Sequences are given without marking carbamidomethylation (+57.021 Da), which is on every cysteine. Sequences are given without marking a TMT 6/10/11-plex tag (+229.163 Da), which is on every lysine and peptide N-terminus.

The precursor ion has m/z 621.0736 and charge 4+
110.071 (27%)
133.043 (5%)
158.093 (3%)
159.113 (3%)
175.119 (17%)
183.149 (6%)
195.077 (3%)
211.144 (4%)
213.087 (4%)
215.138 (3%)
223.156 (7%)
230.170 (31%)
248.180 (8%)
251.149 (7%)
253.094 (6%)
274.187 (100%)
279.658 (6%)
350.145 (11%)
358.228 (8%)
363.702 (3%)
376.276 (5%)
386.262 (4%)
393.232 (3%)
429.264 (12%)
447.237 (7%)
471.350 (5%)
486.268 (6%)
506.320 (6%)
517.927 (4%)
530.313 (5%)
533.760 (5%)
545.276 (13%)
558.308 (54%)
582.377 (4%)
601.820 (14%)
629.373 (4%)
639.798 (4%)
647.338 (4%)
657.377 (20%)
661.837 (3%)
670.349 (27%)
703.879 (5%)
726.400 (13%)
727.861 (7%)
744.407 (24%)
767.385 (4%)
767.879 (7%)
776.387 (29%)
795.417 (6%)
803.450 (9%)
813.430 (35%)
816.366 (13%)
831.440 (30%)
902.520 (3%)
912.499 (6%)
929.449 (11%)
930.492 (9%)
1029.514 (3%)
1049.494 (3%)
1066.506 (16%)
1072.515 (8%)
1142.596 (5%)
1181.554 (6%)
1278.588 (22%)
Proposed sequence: QAEVSSVPDHLTSCVRPDVR - 0.99
PTMs: only the fixed ones
Precursor mass error: +0.3 ppm
Cleavages seen: 14 of 19
Species: Homo sapiens
Marked peaks: 110.07 = immonium H, 133.04 = immonium C(cam), 158.09 = y1-NH3, 175.12 = y1, 213.09 = PD internal, 215.14 = LT internal, 223.16 = HL-CO internal, 230.17 = tag ion, 251.15 = HL internal, 253.09 = DH internal, 274.19 = y2, 350.15 = PDH internal, 358.23 = b1, 429.26 = b2, 447.24 = y11³⁺, 486.27 = y4, 517.93 = y13³⁺, 530.31 = a3, 545.28 = y9²⁺, 558.31 = b3, 601.82 = y10²⁺, 657.38 = b4, 661.84 = y11-NH3²⁺, 670.35 = y11²⁺, 726.40 = b5-H2O, 727.86 = y12²⁺, 744.41 = b5, 767.39 = y13-H2O²⁺, 767.88 = y13-NH3²⁺, 776.39 = y13²⁺, 803.45 = a6, 813.43 = b6-H2O, 831.44 = b6, 912.50 = b7-H2O, 1072.52 = y9-NH3, 1142.60 = b9

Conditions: Sample species: Homo sapiens. Recorded for this sample: material: vitreous humor. The proteins had been digested by trypsin. Which instrument and fragmentation? Orbitrap Exploris 480 and HCD.